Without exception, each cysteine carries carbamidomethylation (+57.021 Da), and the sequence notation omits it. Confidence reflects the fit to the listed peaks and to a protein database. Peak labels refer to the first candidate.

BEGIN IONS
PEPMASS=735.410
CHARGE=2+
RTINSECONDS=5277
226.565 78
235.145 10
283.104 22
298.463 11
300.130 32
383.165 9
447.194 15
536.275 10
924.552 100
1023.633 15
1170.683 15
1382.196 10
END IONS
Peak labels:
y8: 924.552
y9 +V: 1023.633
y10 +F: 1170.683
b3 +NGQ: 300.130
b4 +F: 447.194
b3-NH3: 283.104
Top candidate: NGQFVPLTDLIRP
Confidence: good
Modifications: none | Calculated mass: 1468.8038 Da | Matched intensity: 61% | Bond coverage: 3 of 12

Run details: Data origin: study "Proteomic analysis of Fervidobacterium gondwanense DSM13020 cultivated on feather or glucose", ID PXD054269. Sample origin: Fervidobacterium gondwanense DSM 13020. Sample details: strain: DSM 13020; genome: CP126501. Digest: trypsin. The spectra were recorded on Orbitrap Exploris 480.